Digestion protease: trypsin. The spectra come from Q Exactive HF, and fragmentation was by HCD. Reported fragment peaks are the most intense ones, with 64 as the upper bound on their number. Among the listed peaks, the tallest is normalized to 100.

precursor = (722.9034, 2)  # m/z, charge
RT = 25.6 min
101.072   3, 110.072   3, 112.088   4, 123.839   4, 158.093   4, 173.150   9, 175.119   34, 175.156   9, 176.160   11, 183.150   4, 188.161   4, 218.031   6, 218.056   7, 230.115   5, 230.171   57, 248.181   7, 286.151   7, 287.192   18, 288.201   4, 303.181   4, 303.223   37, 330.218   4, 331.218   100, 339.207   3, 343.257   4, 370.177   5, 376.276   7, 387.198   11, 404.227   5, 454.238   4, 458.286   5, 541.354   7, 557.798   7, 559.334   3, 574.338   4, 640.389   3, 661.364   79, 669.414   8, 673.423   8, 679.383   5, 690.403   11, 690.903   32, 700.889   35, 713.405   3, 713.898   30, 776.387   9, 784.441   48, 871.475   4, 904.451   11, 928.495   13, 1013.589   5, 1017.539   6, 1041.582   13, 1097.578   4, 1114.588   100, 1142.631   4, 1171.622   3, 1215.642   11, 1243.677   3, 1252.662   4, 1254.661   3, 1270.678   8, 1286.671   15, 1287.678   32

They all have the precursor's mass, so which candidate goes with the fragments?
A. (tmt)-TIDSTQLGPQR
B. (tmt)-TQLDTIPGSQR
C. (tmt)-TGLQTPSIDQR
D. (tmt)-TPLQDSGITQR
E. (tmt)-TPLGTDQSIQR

Best fit: D
How many b and y ions match? 8 for A, 7 for B, 7 for C, 19 for D and 10 for E.

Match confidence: confident, 99%
Ions assigned:
imm Q	101.07
imm R-17	112.09
y1-17	158.09
y1	175.12
TQ internal	230.12
intact tag	230.17
y2-17	286.15
y2	303.18
a1	303.22
b1	331.22
y3-17	387.20
y3	404.23
b3	541.35
y10^2+	557.80
y5	574.34
y6	661.36
b4	669.41
p-18^2+	713.90
y7	776.39
b5	784.44
b6	871.48
y8	904.45
b7	928.50
a8	1013.59
y9	1017.54
b8	1041.58
y10	1114.59
b9	1142.63
b10	1270.68